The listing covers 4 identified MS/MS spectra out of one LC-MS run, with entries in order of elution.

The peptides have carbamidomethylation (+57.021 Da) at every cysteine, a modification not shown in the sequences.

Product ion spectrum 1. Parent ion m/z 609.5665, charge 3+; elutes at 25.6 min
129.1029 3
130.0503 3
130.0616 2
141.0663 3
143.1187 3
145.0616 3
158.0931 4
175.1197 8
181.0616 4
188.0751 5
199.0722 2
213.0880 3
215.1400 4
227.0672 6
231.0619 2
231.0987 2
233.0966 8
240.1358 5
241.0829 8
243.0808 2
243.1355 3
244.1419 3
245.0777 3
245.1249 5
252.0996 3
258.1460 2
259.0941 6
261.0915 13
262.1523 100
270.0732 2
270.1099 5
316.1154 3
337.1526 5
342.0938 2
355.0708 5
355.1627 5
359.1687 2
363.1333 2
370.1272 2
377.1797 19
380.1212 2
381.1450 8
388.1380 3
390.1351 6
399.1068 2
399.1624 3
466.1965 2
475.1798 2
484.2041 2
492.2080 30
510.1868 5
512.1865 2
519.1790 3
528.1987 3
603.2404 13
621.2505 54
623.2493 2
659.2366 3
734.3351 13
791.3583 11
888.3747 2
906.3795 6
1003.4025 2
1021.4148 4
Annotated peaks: 158.0931 = y1-NH3; 175.1197 = y1; 213.0880 = int TE-H2O; 215.1400 = int LE-CO; 227.0672 = int ED-H2O; 231.0619 = int DN[Deamidated]; 231.0987 = int TE; 233.0966 = a2; 241.0829 = int EE-H2O; 243.0808 = b2-H2O; 243.1355 = int LE; 244.1419 = y2-H2O; 245.0777 = int ED; 245.1249 = y2-NH3; 259.0941 = int EE; 261.0915 = b2; 262.1523 = y2; 316.1154 = int EEG; 359.1687 = y3-H2O; 370.1272 = int EEE-H2O; 377.1797 = y3; 388.1380 = int EEE; 390.1351 = b3; 475.1798 = y4-NH3; 492.2080 = y4; 519.1790 = b4; 603.2404 = y5-H2O; 621.2505 = y5; 659.2366 = b6-H2O; 734.3351 = y6; 791.3583 = y7; 888.3747 = y8-H2O; 906.3795 = y8; 1003.4025 = y9-H2O; 1021.4148 = y9
Candidate: MEEEGTEDN[Deamidated]GLEDDSR
Probability correct: 0.99

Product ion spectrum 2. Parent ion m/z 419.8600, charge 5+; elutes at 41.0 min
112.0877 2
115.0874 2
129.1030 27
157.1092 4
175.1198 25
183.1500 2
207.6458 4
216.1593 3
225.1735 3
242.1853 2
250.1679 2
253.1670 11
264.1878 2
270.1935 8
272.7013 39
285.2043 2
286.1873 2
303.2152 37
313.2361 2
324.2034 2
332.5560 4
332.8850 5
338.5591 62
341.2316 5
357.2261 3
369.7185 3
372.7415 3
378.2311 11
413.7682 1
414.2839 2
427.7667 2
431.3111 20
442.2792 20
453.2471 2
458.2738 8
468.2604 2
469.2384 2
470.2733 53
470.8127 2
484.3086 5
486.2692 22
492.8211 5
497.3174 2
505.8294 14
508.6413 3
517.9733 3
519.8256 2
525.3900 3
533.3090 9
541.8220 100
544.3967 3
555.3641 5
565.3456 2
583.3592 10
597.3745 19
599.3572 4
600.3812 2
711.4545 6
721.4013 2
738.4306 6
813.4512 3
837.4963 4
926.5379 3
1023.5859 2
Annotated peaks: 112.0877 = Imm-R-NH3; 157.1092 = y1-H2O; 175.1198 = y1; 207.6458 = y3-NH3^2; 216.1593 = y3^2; 242.1853 = int LK; 253.1670 = b2-NH3; 264.1878 = y4-NH3^2; 270.1935 = b2; 272.7013 = y4^2; 285.2043 = y2-H2O; 286.1873 = y2-NH3; 303.2152 = y2; 338.5591 = y8^3; 341.2316 = int LRA; 357.2261 = b3; 369.7185 = b6-NH3^2; 372.7415 = y6^2; 378.2311 = b6^2; 414.2839 = y3-NH3; 427.7667 = b7^2; 431.3111 = y3; 442.2792 = y7-NH3^2; 458.2738 = a4; 468.2604 = b4-H2O; 469.2384 = b4-NH3; 470.2733 = int LRAE; 484.3086 = b8^2; 486.2692 = b4; 517.9733 = b13^3; 533.3090 = b9-NH3^2; 541.8220 = b9^2; 544.3967 = y4; 599.3572 = b5; 738.4306 = b6-NH3; 837.4963 = b7-NH3
Candidate: RLSELRVIDLRAELKKR
Probability correct: 0.90

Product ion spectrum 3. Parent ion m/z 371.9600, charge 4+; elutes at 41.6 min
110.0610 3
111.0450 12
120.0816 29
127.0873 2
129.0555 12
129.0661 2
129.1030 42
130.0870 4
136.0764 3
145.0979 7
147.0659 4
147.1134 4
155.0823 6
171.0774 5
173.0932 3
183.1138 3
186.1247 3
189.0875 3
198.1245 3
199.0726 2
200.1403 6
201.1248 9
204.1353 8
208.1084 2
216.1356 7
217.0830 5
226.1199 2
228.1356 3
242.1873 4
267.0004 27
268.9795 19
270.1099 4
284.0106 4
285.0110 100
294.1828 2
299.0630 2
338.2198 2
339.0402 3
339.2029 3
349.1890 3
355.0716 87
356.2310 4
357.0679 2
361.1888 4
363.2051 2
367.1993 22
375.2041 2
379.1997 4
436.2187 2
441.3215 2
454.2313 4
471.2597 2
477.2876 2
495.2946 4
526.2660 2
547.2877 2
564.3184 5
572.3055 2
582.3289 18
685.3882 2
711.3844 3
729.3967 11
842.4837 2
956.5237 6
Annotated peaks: 120.0816 = Imm-F; 129.1030 = y1-H2O; 130.0870 = y1-NH3; 136.0764 = Imm-Y; 145.0979 = a2; 147.1134 = y1; 155.0823 = b2-H2O; 173.0932 = b2; 186.1247 = y2-H2O; 204.1353 = y2; 270.1099 = b3-H2O; 349.1890 = y3-H2O; 356.2310 = int LKN; 361.1888 = int SKY-H2O; 363.2051 = int FSK; 367.1993 = y3; 375.2041 = int NLF; 379.1997 = int SKY; 436.2187 = int SKYG; 471.2597 = int DLKN; 477.2876 = y4-H2O; 495.2946 = y4; 526.2660 = int FSKY; 564.3184 = y5-H2O; 582.3289 = y5; 711.3844 = y6-H2O; 729.3967 = y6; 842.4837 = y7; 956.5237 = y8
Candidate: ATDLKNLFSKYGK
Probability correct: 0.99

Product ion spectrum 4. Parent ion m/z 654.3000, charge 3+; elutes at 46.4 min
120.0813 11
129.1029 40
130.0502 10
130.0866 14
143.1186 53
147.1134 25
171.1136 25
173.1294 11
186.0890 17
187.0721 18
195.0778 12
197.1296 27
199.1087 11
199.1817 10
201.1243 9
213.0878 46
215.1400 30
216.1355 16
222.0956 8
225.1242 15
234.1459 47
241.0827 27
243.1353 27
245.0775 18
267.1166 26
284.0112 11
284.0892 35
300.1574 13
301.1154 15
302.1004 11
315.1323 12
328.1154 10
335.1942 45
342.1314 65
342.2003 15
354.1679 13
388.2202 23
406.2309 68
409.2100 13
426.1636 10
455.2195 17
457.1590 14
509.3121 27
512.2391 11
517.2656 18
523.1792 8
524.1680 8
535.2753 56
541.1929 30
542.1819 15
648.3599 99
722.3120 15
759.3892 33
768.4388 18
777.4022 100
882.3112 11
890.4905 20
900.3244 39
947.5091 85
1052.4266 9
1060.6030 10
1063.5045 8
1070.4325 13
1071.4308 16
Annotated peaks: 129.1029 = y1-H2O; 130.0866 = y1-NH3; 143.1186 = int IG-CO; 147.1134 = y1; 171.1136 = int IG; 186.0890 = int GQ; 187.0721 = int EG; 213.0878 = int DP; 215.1400 = int EI-CO; 216.1355 = y2-H2O; 225.1242 = int EI-H2O; 234.1459 = y2; 241.0827 = b2-H2O; 243.1353 = int EI; 245.0775 = int DE; 300.1574 = int EIG; 301.1154 = int GQD; 315.1323 = int EGQ; 328.1154 = int DPD; 335.1942 = y3; 342.1314 = int PDE; 388.2202 = y4-H2O; 406.2309 = y4; 426.1636 = b4-H2O; 455.2195 = int PDEI; 457.1590 = int DPDE; 512.2391 = int PDEIG; 517.2656 = y5-H2O; 535.2753 = y5; 541.1929 = b5-H2O; 648.3599 = y6; 759.3892 = y7-H2O; 777.4022 = y7; 882.3112 = b8-H2O; 890.4905 = y8; 900.3244 = b8; 947.5091 = y9; 1052.4266 = b10-H2O; 1060.6030 = y10; 1070.4325 = b10; 1071.4308 = b10 iso1
Candidate: EEGQDPDEIGIELEATSK via the M+1 peak
Probability correct: 0.90

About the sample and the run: This sample is of Homo sapiens origin. Proteolysis: trypsin. Ions fragmented via HCD.